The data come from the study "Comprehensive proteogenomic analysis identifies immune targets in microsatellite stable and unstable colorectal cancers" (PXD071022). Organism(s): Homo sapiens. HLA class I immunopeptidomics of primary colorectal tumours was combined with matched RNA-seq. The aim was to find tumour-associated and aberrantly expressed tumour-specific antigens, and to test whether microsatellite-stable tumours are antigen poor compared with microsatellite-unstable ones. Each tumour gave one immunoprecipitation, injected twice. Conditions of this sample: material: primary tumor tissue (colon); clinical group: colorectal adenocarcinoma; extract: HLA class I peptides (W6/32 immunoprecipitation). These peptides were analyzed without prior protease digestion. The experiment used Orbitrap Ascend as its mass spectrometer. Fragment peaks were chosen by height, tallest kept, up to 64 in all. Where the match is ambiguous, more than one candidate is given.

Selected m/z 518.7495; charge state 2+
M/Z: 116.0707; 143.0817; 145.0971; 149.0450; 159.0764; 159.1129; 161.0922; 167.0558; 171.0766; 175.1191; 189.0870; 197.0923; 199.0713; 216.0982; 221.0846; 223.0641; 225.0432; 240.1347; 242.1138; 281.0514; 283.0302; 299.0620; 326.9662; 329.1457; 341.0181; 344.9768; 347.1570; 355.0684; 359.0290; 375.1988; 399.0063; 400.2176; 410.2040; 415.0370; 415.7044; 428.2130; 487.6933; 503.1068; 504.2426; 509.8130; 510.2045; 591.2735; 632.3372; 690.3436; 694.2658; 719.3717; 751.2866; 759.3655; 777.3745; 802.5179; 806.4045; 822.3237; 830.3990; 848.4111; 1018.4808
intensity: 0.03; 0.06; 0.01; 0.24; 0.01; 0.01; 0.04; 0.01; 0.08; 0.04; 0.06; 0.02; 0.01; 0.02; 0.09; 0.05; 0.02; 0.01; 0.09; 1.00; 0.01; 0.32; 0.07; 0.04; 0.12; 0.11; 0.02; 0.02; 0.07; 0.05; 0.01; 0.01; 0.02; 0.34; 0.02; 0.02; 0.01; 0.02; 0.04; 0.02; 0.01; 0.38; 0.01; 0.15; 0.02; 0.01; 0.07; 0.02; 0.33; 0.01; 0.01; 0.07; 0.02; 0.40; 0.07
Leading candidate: STASVSEAER - 99%
Modifications: none
Elemental formula: C40H69N13O19
Theoretical neutral mass: 1035.4833 Da
Precursor error: +1.1 ppm
Intensity explained: 37%
Bond coverage: 7 of 9
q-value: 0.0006
Protein: Endothelin-converting enzyme 1 (ECE1, P42892)
Organism: Homo sapiens
Precursor neutral mass: 1035.484 Da
Marked peaks: 161.0922 -> a(2), 171.0766 -> b(2)-H2O, 175.1191 -> y(1), 189.0870 -> b(2), 242.1138 -> b(3)-H2O, 329.1457 -> b(4)-H2O, 347.1570 -> b(4), 375.1988 -> y(3), 415.7044 -> y(8)-H2O++, 428.2130 -> b(5)-H2O, 504.2426 -> y(4), 591.2735 -> y(5), 690.3436 -> y(6), 759.3655 -> y(7)-H2O, 777.3745 -> y(7), 830.3990 -> y(8)-H2O, 848.4111 -> y(8)